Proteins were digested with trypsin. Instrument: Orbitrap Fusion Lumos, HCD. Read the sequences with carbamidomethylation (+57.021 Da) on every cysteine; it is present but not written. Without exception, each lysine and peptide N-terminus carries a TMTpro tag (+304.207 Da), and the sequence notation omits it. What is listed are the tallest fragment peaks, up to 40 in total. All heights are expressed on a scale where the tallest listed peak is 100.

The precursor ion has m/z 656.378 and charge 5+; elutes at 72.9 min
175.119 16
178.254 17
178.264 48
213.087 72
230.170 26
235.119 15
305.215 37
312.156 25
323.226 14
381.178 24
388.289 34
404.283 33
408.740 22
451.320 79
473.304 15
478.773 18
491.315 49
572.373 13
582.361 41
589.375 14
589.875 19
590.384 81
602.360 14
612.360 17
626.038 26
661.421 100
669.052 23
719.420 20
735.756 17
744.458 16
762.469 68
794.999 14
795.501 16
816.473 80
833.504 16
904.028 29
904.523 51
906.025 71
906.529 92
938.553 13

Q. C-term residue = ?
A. That is lysine (K).

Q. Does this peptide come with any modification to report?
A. No modification to report.

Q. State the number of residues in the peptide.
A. Its length is 23 residues.

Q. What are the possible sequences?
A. VSVATPDVSLEASEGAVKLPHMK, probability 0.99

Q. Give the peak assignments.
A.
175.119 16 ?
178.254 17 ?
178.264 48 ?
213.087 72 int PD
230.170 26 ?
235.119 15 int PH
305.215 37 intact tag
312.156 25 int PDV
323.226 14 ?
381.178 24 ?
388.289 34 ?
404.283 33 b1
408.740 22 y4^2
451.320 79 y1
473.304 15 b2-H2O
478.773 18 ?
491.315 49 b2
572.373 13 b3-H2O
582.361 41 y2
589.375 14 ?
589.875 19 ?
590.384 81 b3
602.360 14 y11^3
612.360 17 ?
626.038 26 y12^3
661.421 100 b4
669.052 23 y13^3
719.420 20 y3
735.756 17 y15^3
744.458 16 b5-H2O
762.469 68 b5
794.999 14 y9^2
795.501 16 y9^2 13C
816.473 80 y4
833.504 16 ?
904.028 29 ?
904.523 51 ?
906.025 71 ?
906.529 92 ?
938.553 13 y12^2